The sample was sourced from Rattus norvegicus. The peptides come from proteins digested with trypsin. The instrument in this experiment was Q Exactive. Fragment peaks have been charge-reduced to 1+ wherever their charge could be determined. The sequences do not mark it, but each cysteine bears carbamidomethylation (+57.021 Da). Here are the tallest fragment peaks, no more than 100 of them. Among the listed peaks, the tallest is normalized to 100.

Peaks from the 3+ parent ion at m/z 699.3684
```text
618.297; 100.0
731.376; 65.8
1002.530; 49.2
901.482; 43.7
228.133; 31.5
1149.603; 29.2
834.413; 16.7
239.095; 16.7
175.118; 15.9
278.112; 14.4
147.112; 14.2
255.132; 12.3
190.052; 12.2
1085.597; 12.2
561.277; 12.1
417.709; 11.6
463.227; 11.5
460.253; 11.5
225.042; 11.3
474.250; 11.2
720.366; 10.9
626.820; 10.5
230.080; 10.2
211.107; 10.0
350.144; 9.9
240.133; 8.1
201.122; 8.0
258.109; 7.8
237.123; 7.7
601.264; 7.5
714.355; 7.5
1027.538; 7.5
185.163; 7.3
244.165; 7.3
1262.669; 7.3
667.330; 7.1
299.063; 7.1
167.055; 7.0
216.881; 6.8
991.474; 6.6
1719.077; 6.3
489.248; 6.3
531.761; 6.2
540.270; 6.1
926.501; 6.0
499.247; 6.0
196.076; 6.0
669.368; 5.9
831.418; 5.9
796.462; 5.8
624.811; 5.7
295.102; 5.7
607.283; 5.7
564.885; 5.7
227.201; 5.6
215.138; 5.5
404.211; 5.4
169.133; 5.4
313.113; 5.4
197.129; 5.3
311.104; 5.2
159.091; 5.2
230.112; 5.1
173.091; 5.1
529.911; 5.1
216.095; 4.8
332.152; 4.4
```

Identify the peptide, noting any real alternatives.
- VQEKPDHLFTGLIGGTNNR - 0.99

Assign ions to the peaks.
  175.118 y1
  561.277 y5
  618.297 y6
  731.376 y7
  901.482 y9
  1002.530 y10
  1149.603 y11
  1262.669 y12
  228.133 b2
  834.413 b7
  417.709 b7^2
  474.250 b8^2
  626.820 b11^2
  601.264 y6-NH3
  714.355 y7-NH3
  211.107 b2-NH3
  230.112 QE-CO internal
  258.109 QE internal
  350.144 PDH internal
  463.227 PDHL internal

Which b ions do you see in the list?
b2, b7, b8 and b11.